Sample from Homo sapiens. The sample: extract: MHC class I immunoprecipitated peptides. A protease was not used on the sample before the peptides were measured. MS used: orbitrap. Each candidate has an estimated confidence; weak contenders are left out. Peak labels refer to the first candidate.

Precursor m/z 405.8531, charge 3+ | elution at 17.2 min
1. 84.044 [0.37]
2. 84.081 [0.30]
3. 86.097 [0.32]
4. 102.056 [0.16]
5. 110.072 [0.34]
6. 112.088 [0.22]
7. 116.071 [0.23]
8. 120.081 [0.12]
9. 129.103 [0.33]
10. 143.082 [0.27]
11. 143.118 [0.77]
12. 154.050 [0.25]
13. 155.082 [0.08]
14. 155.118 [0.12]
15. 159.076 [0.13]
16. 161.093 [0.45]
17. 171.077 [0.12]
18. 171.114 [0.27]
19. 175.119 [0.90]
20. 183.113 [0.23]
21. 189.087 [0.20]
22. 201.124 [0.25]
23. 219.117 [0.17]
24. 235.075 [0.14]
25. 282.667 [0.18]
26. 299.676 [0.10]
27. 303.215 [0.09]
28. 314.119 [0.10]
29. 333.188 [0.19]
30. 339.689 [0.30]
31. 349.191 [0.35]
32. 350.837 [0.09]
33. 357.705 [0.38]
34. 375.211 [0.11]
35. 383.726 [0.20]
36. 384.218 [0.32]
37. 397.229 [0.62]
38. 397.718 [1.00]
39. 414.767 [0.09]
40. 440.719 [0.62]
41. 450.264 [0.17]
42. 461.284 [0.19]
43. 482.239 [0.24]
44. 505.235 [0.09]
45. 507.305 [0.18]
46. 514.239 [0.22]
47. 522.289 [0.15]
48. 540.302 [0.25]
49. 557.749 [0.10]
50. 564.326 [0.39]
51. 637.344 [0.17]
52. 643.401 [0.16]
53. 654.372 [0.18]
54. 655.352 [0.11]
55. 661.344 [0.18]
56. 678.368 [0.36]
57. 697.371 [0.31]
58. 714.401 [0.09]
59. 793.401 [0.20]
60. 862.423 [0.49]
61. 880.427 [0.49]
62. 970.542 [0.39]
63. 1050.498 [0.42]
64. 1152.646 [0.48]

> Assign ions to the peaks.
175.119 -> y1 +R, 303.215 -> y2 +K, 507.305 -> y4 +GF, 564.326 -> y5 +G, 282.667 -> y5++, 678.368 -> y6 +N, 339.689 -> y6++, 793.401 -> y7 +D, 880.427 -> y8 +S, 440.719 -> y8++, 514.239 -> y9++ +M(+15.99), 557.749 -> y10++ +S, 189.087 -> b2 +TS, 661.344 -> y6-NH3, 862.423 -> y8-H2O, 482.239 -> y9-CH4SO++, 505.235 -> y9-H2O++, 1050.498 -> y10-CH4SO, 171.077 -> b2-H2O, 161.093 -> a2, 84.081 -> imm. K-NH3, 112.088 -> imm. R-NH3, 120.081 -> imm. F

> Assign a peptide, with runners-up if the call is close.
TSM(+15.99)SDNGGFKR (99%)

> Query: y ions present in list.
y1, y2, y4, y5, y6, y7, y8, y9 and y10.

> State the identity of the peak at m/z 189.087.
Peak m/z 189.087 -> b2: the first 2 residues (TS), charge 1+.

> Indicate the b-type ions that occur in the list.
b2.

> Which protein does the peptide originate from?
U5 small nuclear ribonucleoprotein TSSC4 (TSSC4, Q9Y5U2), residues 114 to 124.